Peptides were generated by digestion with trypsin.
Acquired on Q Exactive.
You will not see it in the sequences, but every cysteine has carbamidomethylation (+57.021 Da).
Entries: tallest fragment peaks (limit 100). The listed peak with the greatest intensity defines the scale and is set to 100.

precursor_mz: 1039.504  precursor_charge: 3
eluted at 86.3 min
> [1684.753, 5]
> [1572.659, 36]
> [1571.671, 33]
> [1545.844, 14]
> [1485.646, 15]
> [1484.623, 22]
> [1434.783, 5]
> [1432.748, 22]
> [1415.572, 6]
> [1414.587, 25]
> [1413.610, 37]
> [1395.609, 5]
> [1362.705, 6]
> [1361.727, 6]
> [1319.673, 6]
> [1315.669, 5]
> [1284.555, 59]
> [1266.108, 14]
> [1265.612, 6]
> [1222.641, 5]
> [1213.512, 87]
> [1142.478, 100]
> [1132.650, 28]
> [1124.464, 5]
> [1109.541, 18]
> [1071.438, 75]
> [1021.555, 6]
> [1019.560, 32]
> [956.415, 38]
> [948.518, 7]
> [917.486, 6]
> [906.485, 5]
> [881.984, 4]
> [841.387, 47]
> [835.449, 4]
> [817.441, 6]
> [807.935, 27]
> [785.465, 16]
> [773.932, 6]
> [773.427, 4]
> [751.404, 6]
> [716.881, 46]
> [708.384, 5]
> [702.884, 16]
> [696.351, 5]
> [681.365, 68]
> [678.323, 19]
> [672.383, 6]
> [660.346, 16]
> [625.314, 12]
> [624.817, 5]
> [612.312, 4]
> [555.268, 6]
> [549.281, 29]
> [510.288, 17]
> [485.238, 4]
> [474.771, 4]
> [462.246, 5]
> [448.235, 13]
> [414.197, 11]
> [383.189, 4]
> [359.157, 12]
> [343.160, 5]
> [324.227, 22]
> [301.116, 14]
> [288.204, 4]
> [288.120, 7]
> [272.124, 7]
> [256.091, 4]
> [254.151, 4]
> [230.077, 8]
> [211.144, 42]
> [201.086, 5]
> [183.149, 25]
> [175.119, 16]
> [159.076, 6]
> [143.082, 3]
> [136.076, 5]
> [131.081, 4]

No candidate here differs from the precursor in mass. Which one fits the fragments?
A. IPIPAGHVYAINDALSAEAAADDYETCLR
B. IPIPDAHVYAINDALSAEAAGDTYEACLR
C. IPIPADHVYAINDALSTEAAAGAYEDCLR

Choose A, IPIPAGHVYAINDALSAEAAADDYETCLR.

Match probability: 99%
Peaks accounted for: 175.12 [y1 +R] | 288.20 [y2 +L] | 448.24 [y3 +C] | 549.28 [y4 +T] | 678.32 [y5 +E] | 841.39 [y6 +Y] | 956.42 [y7 +D] | 1071.44 [y8 +D] | 1142.48 [y9 +A] | 1213.51 [y10 +A] | 1284.56 [y11 +A] | 1413.61 [y12 +E] | 1484.62 [y13 +A] | 1571.67 [y14 +S] | 1684.75 [y15 +L] | 211.14 [b2 +IP] | 324.23 [b3 +I] | 785.47 [b8] | 948.52 [b9 +Y] | 474.77 [b9++] | 1019.56 [b10 +A] | 510.29 [b10++] | 1132.65 [b11 +I] | 1361.73 [b13 +ND] | 681.37 [b13++] | 1432.75 [b14 +A] | 716.88 [b14++] | 1545.84 [b15 +L] | 773.43 [b15++] | 1124.46 [y9-H2O] | 807.94 [b16-H2O++] | 183.15 [a2] | 131.08 [internal SA-CO] | 143.08 [internal AA] | 159.08 [internal SA] | 201.09 [internal AE] | 230.08 [internal ND] | 272.12 [internal AEA] | 288.12 [internal SAE] | 301.12 [internal NDA] | 343.16 [internal IND] | 359.16 [internal SAEA] | 414.20 [internal AIND] | 462.25 [internal PAGHV] | 136.08 [imm. Y] | 773.93 [b15++ iso1]